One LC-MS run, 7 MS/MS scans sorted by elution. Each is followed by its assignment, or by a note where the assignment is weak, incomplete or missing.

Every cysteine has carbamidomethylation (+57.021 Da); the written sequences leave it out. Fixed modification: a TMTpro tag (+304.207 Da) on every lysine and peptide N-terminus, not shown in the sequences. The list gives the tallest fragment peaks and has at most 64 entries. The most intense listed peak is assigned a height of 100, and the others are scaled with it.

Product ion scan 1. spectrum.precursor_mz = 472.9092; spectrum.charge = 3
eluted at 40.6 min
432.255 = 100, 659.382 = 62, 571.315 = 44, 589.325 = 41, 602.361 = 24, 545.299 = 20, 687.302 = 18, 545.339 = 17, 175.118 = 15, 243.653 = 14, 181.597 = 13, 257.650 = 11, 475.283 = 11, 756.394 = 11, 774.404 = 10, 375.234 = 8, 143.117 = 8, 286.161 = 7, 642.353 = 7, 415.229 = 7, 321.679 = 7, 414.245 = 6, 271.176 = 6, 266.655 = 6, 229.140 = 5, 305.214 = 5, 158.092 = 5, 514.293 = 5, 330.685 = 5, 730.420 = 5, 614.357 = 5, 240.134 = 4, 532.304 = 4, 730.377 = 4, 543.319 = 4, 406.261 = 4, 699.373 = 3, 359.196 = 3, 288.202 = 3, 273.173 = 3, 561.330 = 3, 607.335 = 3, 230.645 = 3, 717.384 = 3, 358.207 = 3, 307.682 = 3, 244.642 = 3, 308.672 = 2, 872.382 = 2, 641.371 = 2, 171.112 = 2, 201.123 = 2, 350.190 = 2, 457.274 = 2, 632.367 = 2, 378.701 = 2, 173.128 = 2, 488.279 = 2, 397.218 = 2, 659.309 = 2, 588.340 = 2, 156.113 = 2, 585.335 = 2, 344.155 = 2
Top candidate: TS[Phospho]GGAGGLGSLR
Confidence: fairly confident
Calculated monoisotopic mass: 1415.7094 Da; Precursor mass error: -2.6 ppm; Matched intensity: 67%
Interpreted peaks:
432.255 = 100 = y4, 659.382 = 62 = y7, 571.315 = 44 = none, 589.325 = 41 = b4-H3PO4, 602.361 = 24 = y6, 545.299 = 20 = none, 687.302 = 18 = b4, 545.339 = 17 = y5, 175.118 = 15 = y1, 243.653 = 14 = none, 181.597 = 13 = none, 257.650 = 11 = none, 475.283 = 11 = b2-H3PO4, 756.394 = 11 = none, 774.404 = 10 = b7-H3PO4, 375.234 = 8 = y3, 143.117 = 8 = internal GL-CO, 286.161 = 7 = none, 642.353 = 7 = y7-NH3, 415.229 = 7 = y4-NH3, 321.679 = 7 = y7-NH3²⁺, 414.245 = 6 = y4-H2O, 271.176 = 6 = y2-NH3, 266.655 = 6 = none, 229.140 = 5 = none, 305.214 = 5 = tag ion, 158.092 = 5 = y1-NH3, 514.293 = 5 = none, 330.685 = 5 = none, 730.420 = 5 = y8, 614.357 = 5 = none, 240.134 = 4 = none, 532.304 = 4 = b3-H3PO4, 730.377 = 4 = none, 543.319 = 4 = none, 406.261 = 4 = b1, 699.373 = 3 = none, 359.196 = 3 = none, 288.202 = 3 = y2, 273.173 = 3 = y5²⁺, 561.330 = 3 = none, 607.335 = 3 = none, 230.645 = 3 = none, 717.384 = 3 = b6-H3PO4, 358.207 = 3 = y3-NH3, 307.682 = 3 = none, 244.642 = 3 = none, 308.672 = 2 = none, 872.382 = 2 = b7, 641.371 = 2 = y7-H2O, 171.112 = 2 = internal GL, 201.123 = 2 = internal SL, 350.190 = 2 = none, 457.274 = 2 = none, 632.367 = 2 = none, 378.701 = 2 = none, 173.128 = 2 = internal SL-CO, 488.279 = 2 = none, 397.218 = 2 = none, 659.309 = 2 = a4, 588.340 = 2 = none, 156.113 = 2 = none, 585.335 = 2 = y6-NH3, 344.155 = 2 = none

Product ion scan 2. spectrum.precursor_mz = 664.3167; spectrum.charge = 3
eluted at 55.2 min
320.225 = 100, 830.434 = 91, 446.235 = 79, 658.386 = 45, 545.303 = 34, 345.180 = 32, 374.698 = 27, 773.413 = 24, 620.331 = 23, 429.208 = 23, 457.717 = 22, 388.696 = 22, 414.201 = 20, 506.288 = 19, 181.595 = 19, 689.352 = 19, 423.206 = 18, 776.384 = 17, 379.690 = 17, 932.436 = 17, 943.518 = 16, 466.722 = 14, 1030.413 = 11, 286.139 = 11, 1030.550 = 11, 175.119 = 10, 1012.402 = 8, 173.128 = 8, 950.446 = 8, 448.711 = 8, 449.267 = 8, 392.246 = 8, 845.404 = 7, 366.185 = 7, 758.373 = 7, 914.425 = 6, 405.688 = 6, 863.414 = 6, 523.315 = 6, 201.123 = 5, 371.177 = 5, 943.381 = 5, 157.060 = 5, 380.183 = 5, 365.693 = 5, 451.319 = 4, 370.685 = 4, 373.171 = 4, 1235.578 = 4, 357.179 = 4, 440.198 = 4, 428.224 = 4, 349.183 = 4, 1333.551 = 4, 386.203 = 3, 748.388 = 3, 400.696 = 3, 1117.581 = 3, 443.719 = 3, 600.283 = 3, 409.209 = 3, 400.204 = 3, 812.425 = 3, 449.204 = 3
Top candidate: SGGNS[Phospho]SSSLGDIVPSSR
Confidence: fairly confident
Calculated monoisotopic mass: 1989.9329 Da; Precursor mass error: -2.3 ppm; Matched intensity: 54%
Interpreted peaks:
320.225 = 100 = none, 830.434 = 91 = y8, 446.235 = 79 = y4, 658.386 = 45 = y6, 545.303 = 34 = y5, 345.180 = 32 = none, 374.698 = 27 = none, 773.413 = 24 = y7, 620.331 = 23 = b4, 429.208 = 23 = y4-NH3, 457.717 = 22 = none, 388.696 = 22 = none, 414.201 = 20 = none, 506.288 = 19 = b3, 181.595 = 19 = none, 689.352 = 19 = b5-H3PO4, 423.206 = 18 = none, 776.384 = 17 = b6-H3PO4, 379.690 = 17 = none, 932.436 = 17 = none, 943.518 = 16 = y9, 466.722 = 14 = none, 1030.413 = 11 = b8-H2O, 286.139 = 11 = internal LGD, 1030.550 = 11 = y10, 175.119 = 10 = y1, 1012.402 = 8 = none, 173.128 = 8 = internal SL-CO, 950.446 = 8 = b8-H3PO4, 448.711 = 8 = none, 449.267 = 8 = b2, 392.246 = 8 = b1, 845.404 = 7 = none, 366.185 = 7 = none, 758.373 = 7 = none, 914.425 = 6 = none, 405.688 = 6 = none, 863.414 = 6 = b7-H3PO4, 523.315 = 6 = none, 201.123 = 5 = internal SL, 371.177 = 5 = none, 943.381 = 5 = b7-H2O, 157.060 = 5 = none, 380.183 = 5 = none, 365.693 = 5 = none, 451.319 = 4 = none, 370.685 = 4 = none, 373.171 = 4 = internal SLGD, 1235.578 = 4 = b11-H3PO4, 357.179 = 4 = none, 440.198 = 4 = none, 428.224 = 4 = y4-H2O, 349.183 = 4 = y3, 1333.551 = 4 = b11, 386.203 = 3 = none, 748.388 = 3 = none, 400.696 = 3 = none, 1117.581 = 3 = y11, 443.719 = 3 = none, 600.283 = 3 = none, 409.209 = 3 = none, 400.204 = 3 = none, 812.425 = 3 = y8-H2O, 449.204 = 3 = none

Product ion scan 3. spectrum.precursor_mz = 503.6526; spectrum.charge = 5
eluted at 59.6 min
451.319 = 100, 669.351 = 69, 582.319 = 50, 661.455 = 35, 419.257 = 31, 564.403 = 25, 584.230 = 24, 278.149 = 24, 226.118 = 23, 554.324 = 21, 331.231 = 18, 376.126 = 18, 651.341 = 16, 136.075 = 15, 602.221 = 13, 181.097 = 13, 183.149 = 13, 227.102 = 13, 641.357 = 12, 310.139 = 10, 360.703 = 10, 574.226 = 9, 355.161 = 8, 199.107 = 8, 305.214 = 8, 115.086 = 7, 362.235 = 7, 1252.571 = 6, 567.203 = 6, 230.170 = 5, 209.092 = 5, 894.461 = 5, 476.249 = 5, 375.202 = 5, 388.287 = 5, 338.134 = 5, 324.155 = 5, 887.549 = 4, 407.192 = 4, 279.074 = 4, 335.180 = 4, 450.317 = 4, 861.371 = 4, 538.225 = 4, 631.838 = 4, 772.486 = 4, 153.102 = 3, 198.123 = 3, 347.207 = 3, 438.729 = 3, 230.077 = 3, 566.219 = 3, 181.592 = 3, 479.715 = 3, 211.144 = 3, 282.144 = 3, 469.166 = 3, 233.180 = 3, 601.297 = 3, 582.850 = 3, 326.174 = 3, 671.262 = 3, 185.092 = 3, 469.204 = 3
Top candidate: GGYSPQEGGDPPT[Phospho]PEPLK
Confidence: confident
Calculated monoisotopic mass: 2513.2336 Da; Precursor mass error: -2.8 ppm; Matched intensity: 80%
Interpreted peaks:
451.319 = 100 = y1, 669.351 = 69 = b4, 582.319 = 50 = b3, 661.455 = 35 = y3, 419.257 = 31 = b2, 564.403 = 25 = y2, 584.230 = 24 = internal PQEGGD, 278.149 = 24 = none, 226.118 = 23 = internal PQ, 554.324 = 21 = a3, 331.231 = 18 = y3²⁺, 376.126 = 18 = internal PPT[Phospho], 651.341 = 16 = b4-H2O, 136.075 = 15 = immonium Y, 602.221 = 13 = internal PPT[Phospho]PE, 181.097 = 13 = none, 183.149 = 13 = internal PL-CO, 227.102 = 13 = internal PE, 641.357 = 12 = a4, 310.139 = 10 = internal DPP, 360.703 = 10 = none, 574.226 = 9 = none, 355.161 = 8 = internal PQE, 199.107 = 8 = internal PE-CO, 305.214 = 8 = tag ion, 115.086 = 7 = none, 362.235 = 7 = b1, 1252.571 = 6 = b10, 567.203 = 6 = none, 230.170 = 5 = none, 209.092 = 5 = internal PE-H2O, 894.461 = 5 = b6, 476.249 = 5 = none, 375.202 = 5 = none, 388.287 = 5 = none, 338.134 = 5 = none, 324.155 = 5 = internal PEP, 887.549 = 4 = y5, 407.192 = 4 = none, 279.074 = 4 = internal PT[Phospho], 335.180 = 4 = none, 450.317 = 4 = none, 861.371 = 4 = none, 538.225 = 4 = none, 631.838 = 4 = y8²⁺, 772.486 = 4 = y4-H2O, 153.102 = 3 = none, 198.123 = 3 = internal PQ-CO, 347.207 = 3 = none, 438.729 = 3 = none, 230.077 = 3 = internal GGD, 566.219 = 3 = none, 181.592 = 3 = none, 479.715 = 3 = none, 211.144 = 3 = internal PL, 282.144 = 3 = none, 469.166 = 3 = none, 233.180 = 3 = none, 601.297 = 3 = none, 582.850 = 3 = y8-H3PO4²⁺, 326.174 = 3 = none, 671.262 = 3 = none, 185.092 = 3 = internal SP, 469.204 = 3 = internal PQEGG

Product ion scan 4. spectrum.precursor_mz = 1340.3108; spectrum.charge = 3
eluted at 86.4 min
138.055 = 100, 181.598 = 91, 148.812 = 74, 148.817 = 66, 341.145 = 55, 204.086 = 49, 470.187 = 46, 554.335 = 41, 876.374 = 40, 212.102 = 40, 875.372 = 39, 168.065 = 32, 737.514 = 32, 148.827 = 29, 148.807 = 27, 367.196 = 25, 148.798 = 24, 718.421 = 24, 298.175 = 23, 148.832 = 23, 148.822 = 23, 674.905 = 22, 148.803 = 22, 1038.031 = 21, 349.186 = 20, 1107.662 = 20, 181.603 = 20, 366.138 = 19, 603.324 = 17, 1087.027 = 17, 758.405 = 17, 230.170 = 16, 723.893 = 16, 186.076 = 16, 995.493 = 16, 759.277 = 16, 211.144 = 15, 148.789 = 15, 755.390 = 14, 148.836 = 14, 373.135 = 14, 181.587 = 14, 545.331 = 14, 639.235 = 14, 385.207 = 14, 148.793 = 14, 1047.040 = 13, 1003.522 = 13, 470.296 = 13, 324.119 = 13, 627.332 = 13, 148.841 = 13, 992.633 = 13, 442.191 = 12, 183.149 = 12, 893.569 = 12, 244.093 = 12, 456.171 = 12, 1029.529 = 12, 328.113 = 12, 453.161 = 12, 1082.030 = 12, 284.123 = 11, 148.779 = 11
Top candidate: KSS[Phospho]VDIQSPEGGDNSVPLSSIEQTPNEESSNV
Confidence: doubtful
Alternatives: KS[Phospho]SVDIQSPEGGDNSVPLSSIEQTPNEESSNV [doubtful]
The site of the modification is ambiguous.
Interpreted peaks (best match):
138.055 = 100 = none, 181.598 = 91 = none, 148.812 = 74 = none, 148.817 = 66 = none, 341.145 = 55 = none, 204.086 = 49 = none, 470.187 = 46 = none, 554.335 = 41 = b5-H3PO4²⁺, 876.374 = 40 = y8 iso1, 212.102 = 40 = none, 875.372 = 39 = y8, 168.065 = 32 = none, 737.514 = 32 = b1, 148.827 = 29 = none, 148.807 = 27 = none, 367.196 = 25 = none, 148.798 = 24 = none, 718.421 = 24 = b8-H3PO4²⁺, 298.175 = 23 = none, 148.832 = 23 = none, 148.822 = 23 = none, 674.905 = 22 = b7-H3PO4²⁺, 148.803 = 22 = none, 1038.031 = 21 = none, 349.186 = 20 = none, 1107.662 = 20 = b5-H3PO4, 181.603 = 20 = none, 366.138 = 19 = none, 603.324 = 17 = b5²⁺, 1087.027 = 17 = b15-NH3²⁺, 758.405 = 17 = b8-H2O²⁺, 230.170 = 16 = none, 723.893 = 16 = b7²⁺, 186.076 = 16 = none, 995.493 = 16 = none, 759.277 = 16 = none, 211.144 = 15 = none, 148.789 = 15 = none, 755.390 = 14 = none, 148.836 = 14 = none, 373.135 = 14 = none, 181.587 = 14 = none, 545.331 = 14 = none, 639.235 = 14 = none, 385.207 = 14 = none, 148.793 = 14 = none, 1047.040 = 13 = none, 1003.522 = 13 = none, 470.296 = 13 = none, 324.119 = 13 = none, 627.332 = 13 = none, 148.841 = 13 = none, 992.633 = 13 = b4-H3PO4, 442.191 = 12 = none, 183.149 = 12 = none, 893.569 = 12 = b3-H3PO4, 244.093 = 12 = none, 456.171 = 12 = none, 1029.529 = 12 = none, 328.113 = 12 = none, 453.161 = 12 = none, 1082.030 = 12 = none, 284.123 = 11 = none, 148.779 = 11 = none

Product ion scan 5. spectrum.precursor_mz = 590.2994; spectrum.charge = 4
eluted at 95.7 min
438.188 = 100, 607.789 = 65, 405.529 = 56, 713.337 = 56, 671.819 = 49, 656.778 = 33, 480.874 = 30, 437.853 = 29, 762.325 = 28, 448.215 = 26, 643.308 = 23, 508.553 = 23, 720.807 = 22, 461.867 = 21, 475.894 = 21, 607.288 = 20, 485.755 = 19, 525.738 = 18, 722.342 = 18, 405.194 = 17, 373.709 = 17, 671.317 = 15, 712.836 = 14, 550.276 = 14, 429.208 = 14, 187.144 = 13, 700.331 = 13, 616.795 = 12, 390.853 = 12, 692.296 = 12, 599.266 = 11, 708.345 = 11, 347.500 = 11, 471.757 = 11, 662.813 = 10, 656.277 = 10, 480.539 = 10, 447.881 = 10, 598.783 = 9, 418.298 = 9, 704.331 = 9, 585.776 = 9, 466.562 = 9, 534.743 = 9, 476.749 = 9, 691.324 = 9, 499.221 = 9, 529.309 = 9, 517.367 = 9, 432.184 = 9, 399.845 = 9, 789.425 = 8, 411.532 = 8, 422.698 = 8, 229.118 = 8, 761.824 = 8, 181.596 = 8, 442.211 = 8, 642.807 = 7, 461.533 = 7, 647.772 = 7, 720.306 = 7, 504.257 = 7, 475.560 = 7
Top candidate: LVQAAQMLQSDPY[Phospho]SVPAR
Confidence: doubtful
Alternatives: LVQAAQMLQS[Phospho]DPYSVPAR [doubtful]; PGT[Phospho]PESPLLDAPFSRAYR [doubtful]
Interpreted peaks (best match):
438.188 = 100 = none, 607.789 = 65 = none, 405.529 = 56 = none, 713.337 = 56 = none, 671.819 = 49 = none, 656.778 = 33 = none, 480.874 = 30 = none, 437.853 = 29 = none, 762.325 = 28 = none, 448.215 = 26 = none, 643.308 = 23 = none, 508.553 = 23 = none, 720.807 = 22 = none, 461.867 = 21 = none, 475.894 = 21 = none, 607.288 = 20 = none, 485.755 = 19 = none, 525.738 = 18 = none, 722.342 = 18 = none, 405.194 = 17 = none, 373.709 = 17 = none, 671.317 = 15 = none, 712.836 = 14 = none, 550.276 = 14 = none, 429.208 = 14 = none, 187.144 = 13 = none, 700.331 = 13 = none, 616.795 = 12 = none, 390.853 = 12 = none, 692.296 = 12 = none, 599.266 = 11 = none, 708.345 = 11 = none, 347.500 = 11 = none, 471.757 = 11 = none, 662.813 = 10 = none, 656.277 = 10 = none, 480.539 = 10 = none, 447.881 = 10 = none, 598.783 = 9 = none, 418.298 = 9 = b1, 704.331 = 9 = none, 585.776 = 9 = none, 466.562 = 9 = none, 534.743 = 9 = none, 476.749 = 9 = none, 691.324 = 9 = none, 499.221 = 9 = none, 529.309 = 9 = y5, 517.367 = 9 = b2, 432.184 = 9 = none, 399.845 = 9 = none, 789.425 = 8 = none, 411.532 = 8 = none, 422.698 = 8 = none, 229.118 = 8 = none, 761.824 = 8 = none, 181.596 = 8 = none, 442.211 = 8 = none, 642.807 = 7 = none, 461.533 = 7 = none, 647.772 = 7 = none, 720.306 = 7 = none, 504.257 = 7 = none, 475.560 = 7 = none

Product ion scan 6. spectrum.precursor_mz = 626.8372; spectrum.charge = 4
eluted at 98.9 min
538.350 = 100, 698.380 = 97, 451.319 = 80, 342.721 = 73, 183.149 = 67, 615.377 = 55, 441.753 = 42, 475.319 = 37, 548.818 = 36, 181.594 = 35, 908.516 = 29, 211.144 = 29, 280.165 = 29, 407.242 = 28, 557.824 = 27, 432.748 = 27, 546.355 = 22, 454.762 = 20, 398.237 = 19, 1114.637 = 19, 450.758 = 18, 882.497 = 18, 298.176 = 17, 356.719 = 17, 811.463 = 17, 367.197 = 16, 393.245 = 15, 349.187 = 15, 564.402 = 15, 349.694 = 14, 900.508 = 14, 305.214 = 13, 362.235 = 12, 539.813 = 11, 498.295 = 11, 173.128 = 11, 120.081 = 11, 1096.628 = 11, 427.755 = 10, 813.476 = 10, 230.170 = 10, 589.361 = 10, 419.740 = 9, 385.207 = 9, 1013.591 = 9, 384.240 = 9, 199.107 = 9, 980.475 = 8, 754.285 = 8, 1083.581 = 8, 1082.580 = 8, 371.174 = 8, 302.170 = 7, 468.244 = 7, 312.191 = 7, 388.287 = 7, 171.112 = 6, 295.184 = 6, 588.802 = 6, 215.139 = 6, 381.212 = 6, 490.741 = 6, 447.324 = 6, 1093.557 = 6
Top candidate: GLAS[Phospho]PTSITPISSPLCSK
Confidence: confident
Calculated monoisotopic mass: 2503.3254 Da; Precursor mass error: -2.3 ppm; Matched intensity: 59%
Interpreted peaks:
538.350 = 100 = y2, 698.380 = 97 = y3, 451.319 = 80 = y1, 342.721 = 73 = none, 183.149 = 67 = internal PI-CO, 615.377 = 55 = b4-H3PO4, 441.753 = 42 = none, 475.319 = 37 = b2, 548.818 = 36 = none, 181.594 = 35 = none, 908.516 = 29 = y5, 211.144 = 29 = internal PI, 280.165 = 29 = internal PIS-H2O, 407.242 = 28 = none, 557.824 = 27 = none, 432.748 = 27 = none, 546.355 = 22 = b3, 454.762 = 20 = y5²⁺, 398.237 = 19 = none, 1114.637 = 19 = b9-H3PO4, 450.758 = 18 = none, 882.497 = 18 = none, 298.176 = 17 = internal PIS, 356.719 = 17 = none, 811.463 = 17 = y4, 367.197 = 16 = none, 393.245 = 15 = none, 349.187 = 15 = none, 564.402 = 15 = none, 349.694 = 14 = y3²⁺, 900.508 = 14 = b7-H3PO4, 305.214 = 13 = tag ion, 362.235 = 12 = b1, 539.813 = 11 = none, 498.295 = 11 = none, 173.128 = 11 = none, 120.081 = 11 = none, 1096.628 = 11 = none, 427.755 = 10 = none, 813.476 = 10 = b6-H3PO4, 230.170 = 10 = none, 589.361 = 10 = none, 419.740 = 9 = none, 385.207 = 9 = internal PISS, 1013.591 = 9 = b8-H3PO4, 384.240 = 9 = none, 199.107 = 9 = internal PT, 980.475 = 8 = b7-H2O, 754.285 = 8 = none, 1083.581 = 8 = y7 iso1, 1082.580 = 8 = y7, 371.174 = 8 = internal PLC, 302.170 = 7 = internal TSI, 468.244 = 7 = none, 312.191 = 7 = internal ITP, 388.287 = 7 = none, 171.112 = 6 = internal PT-CO, 295.184 = 6 = none, 588.802 = 6 = none, 215.139 = 6 = internal IT, 381.212 = 6 = none, 490.741 = 6 = none, 447.324 = 6 = a2, 1093.557 = 6 = b8-H2O

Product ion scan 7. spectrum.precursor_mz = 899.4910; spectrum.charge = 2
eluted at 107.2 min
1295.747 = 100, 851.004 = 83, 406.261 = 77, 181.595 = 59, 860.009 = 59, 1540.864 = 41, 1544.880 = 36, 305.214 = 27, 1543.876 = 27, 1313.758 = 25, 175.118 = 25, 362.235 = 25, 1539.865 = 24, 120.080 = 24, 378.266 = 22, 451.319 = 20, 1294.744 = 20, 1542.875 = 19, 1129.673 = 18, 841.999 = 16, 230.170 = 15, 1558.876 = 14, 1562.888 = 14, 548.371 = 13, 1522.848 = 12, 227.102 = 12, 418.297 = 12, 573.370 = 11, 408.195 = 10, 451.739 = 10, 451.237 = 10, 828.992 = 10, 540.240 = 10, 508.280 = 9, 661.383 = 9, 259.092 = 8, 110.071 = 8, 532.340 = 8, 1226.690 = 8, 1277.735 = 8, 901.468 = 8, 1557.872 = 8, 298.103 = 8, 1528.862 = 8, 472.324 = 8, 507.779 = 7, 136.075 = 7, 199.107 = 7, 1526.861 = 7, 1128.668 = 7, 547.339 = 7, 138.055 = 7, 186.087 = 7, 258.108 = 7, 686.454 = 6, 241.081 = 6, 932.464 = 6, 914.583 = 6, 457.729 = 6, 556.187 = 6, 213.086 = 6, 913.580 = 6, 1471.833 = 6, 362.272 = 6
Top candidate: TPS[Phospho]SQNLLTLLAR
Confidence: fairly confident
Calculated monoisotopic mass: 1796.9722 Da; Precursor mass error: -2.6 ppm; Matched intensity: 20%
Interpreted peaks:
1295.747 = 100 = none, 851.004 = 83 = none, 406.261 = 77 = b1, 181.595 = 59 = none, 860.009 = 59 = none, 1540.864 = 41 = none, 1544.880 = 36 = none, 305.214 = 27 = tag ion, 1543.876 = 27 = none, 1313.758 = 25 = none, 175.118 = 25 = y1, 362.235 = 25 = none, 1539.865 = 24 = none, 120.080 = 24 = none, 378.266 = 22 = a1, 451.319 = 20 = none, 1294.744 = 20 = y12-H3PO4, 1542.875 = 19 = none, 1129.673 = 18 = none, 841.999 = 16 = none, 230.170 = 15 = none, 1558.876 = 14 = none, 1562.888 = 14 = none, 548.371 = 13 = none, 1522.848 = 12 = none, 227.102 = 12 = none, 418.297 = 12 = none, 573.370 = 11 = y5, 408.195 = 10 = none, 451.739 = 10 = none, 451.237 = 10 = none, 828.992 = 10 = none, 540.240 = 10 = none, 508.280 = 9 = none, 661.383 = 9 = none, 259.092 = 8 = none, 110.071 = 8 = none, 532.340 = 8 = none, 1226.690 = 8 = none, 1277.735 = 8 = none, 901.468 = 8 = b6-H3PO4, 1557.872 = 8 = none, 298.103 = 8 = none, 1528.862 = 8 = none, 472.324 = 8 = y4, 507.779 = 7 = none, 136.075 = 7 = none, 199.107 = 7 = none, 1526.861 = 7 = none, 1128.668 = 7 = y10, 547.339 = 7 = none, 138.055 = 7 = none, 186.087 = 7 = none, 258.108 = 7 = none, 686.454 = 6 = y6, 241.081 = 6 = none, 932.464 = 6 = none, 914.583 = 6 = y8 iso1, 457.729 = 6 = none, 556.187 = 6 = none, 213.086 = 6 = none, 913.580 = 6 = y8, 1471.833 = 6 = none, 362.272 = 6 = none

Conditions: Source organism: Mus musculus. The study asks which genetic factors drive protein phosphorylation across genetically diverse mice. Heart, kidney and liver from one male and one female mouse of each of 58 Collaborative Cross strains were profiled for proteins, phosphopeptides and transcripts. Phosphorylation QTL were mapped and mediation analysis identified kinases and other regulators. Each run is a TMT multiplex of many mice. Proteins were subjected to digestion with trypsin. Method used for fragmentation: HCD.